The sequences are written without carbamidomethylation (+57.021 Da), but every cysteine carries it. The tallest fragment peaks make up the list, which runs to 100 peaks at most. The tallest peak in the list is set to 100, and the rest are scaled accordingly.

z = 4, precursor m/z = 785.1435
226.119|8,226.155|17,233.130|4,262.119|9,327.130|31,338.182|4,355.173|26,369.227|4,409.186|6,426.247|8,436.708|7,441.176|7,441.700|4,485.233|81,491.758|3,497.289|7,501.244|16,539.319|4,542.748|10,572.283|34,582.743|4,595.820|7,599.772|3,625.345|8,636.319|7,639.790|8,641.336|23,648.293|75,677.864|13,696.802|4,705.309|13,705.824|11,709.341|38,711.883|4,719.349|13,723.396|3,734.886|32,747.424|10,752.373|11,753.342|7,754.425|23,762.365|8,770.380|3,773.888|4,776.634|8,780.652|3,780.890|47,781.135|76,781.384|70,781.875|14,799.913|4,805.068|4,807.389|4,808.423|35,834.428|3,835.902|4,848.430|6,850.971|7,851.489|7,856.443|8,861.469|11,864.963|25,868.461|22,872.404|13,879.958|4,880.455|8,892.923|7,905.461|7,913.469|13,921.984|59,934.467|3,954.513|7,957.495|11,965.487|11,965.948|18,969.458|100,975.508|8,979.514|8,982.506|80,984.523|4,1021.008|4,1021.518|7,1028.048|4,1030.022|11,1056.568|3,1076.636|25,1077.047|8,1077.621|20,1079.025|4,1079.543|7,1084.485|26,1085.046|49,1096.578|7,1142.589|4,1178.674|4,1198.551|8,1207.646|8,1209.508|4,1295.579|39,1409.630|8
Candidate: IRQNEINNPKFNFLNPNDPYHAYYR (99%)
Mods: none | Chemical formula: C143H205N41O40 | Matched intensity: 77% | Organism: Homo sapiens | Neutral mass: 3136.545 Da
Fragment matches:
969.458 y7
485.233 y7²⁺
982.506 b8
781.135 prec-NH3⁴⁺ 13C
648.293 y10²⁺
781.384 prec-NH3⁴⁺ 13C2
921.984 b15²⁺
1085.046 b18²⁺
780.890 prec-NH3⁴⁺
1295.579 y10
709.341 y5
808.423 b13²⁺
572.283 y4
734.886 b12²⁺
327.130 internal PND
1084.485 y8
355.173 y5²⁺
864.963 b14²⁺
641.336 b5
754.425 b6
868.461 b7
965.948 y15²⁺
226.155 internal PK
501.244 y3
872.404 y6
913.469 b15-NH3²⁺
677.864 b11²⁺
705.309 y11²⁺
719.349 y17³⁺
965.487 b8-NH3
542.748 y8²⁺
747.424 internal PKFNFL
262.119 internal FN
1207.646 b10
1409.630 y11
856.443 b14-NH3²⁺
441.176 internal NPND
595.820 b10-NH3²⁺
954.513 a8
753.342 y12-NH3²⁺
436.708 y6²⁺
409.186 internal FNF
338.182 y2
696.802 y11-NH3²⁺
799.913 b13-NH3²⁺
599.772 y9²⁺
491.758 b8²⁺

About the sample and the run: The biological material was derived from Homo sapiens. The sample: strain: HEK293T; material: cells. Peptides were produced with trypsin as the protease. Spectra were acquired by HCD fragmentation.